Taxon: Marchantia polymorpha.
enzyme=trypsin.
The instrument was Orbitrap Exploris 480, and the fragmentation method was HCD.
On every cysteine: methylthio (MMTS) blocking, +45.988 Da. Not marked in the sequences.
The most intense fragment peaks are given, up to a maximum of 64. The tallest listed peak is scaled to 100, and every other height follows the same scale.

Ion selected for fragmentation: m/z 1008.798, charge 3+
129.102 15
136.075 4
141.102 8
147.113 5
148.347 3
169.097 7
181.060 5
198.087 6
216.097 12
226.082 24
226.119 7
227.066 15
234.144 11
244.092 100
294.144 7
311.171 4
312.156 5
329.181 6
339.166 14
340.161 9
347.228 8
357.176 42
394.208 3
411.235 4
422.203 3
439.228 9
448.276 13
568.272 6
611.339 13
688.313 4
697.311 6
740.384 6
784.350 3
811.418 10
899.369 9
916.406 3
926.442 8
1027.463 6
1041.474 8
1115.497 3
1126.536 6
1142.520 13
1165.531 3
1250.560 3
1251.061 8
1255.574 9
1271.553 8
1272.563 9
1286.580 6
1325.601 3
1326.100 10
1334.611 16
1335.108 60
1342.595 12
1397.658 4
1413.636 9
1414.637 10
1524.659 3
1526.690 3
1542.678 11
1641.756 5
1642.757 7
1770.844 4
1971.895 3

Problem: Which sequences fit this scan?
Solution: QDIPAGNVEESDKVEAAETDDAEYTLSK
Assignment confidence: 99%
Other contenders: none

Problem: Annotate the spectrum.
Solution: 244.092 b2 | 357.176 b3 | 226.082 b2-H2O | 1334.611 y25^2+ | 227.066 b2-NH3 | 129.102 y1-H2O | 339.166 b3-H2O | 1142.520 y10 | 611.339 y5 | 448.276 y4 | 216.097 a2 | 1342.595 y12 | 1542.678 y14 | 234.144 y2 | 1414.637 y13 isotope | 811.418 y7 | 1326.100 y25-NH3^2+ | 340.161 int(PAGN) | 439.228 int(PAGNV) | 1272.563 y11 isotope | 1413.636 y13 | 1251.061 y23^2+ isotope | 1271.553 y11 | 347.228 y3 | 141.102 int(PA-CO) | 926.442 y8 | 1041.474 y9 | 226.119 int(PAG) | 1642.757 y15 isotope | 169.097 int(PA) | 568.272 int(PAGNVE) | 329.181 a3 | 740.384 y6 | 1641.756 y15 | 147.113 y1 | 136.075 immonium Y | 1325.601 y25-H2O^2+ | 1115.497 y20^2+ | 1971.895 y18 | 1250.560 y23^2+ | 1524.659 y14-H2O

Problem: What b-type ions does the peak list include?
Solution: b2 and b3.

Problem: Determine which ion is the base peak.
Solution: At m/z 244.092: b2, corresponding to the first 2 residues (QD), charge 1+.

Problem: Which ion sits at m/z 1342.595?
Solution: m/z 1342.595 is due to y12, that is, the last 12 residues (AETDDAEYTLSK), charge 1+.

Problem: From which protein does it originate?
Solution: RRM domain-containing protein (AXG93_203s1170, A0A176VK52), residues 163 to 190.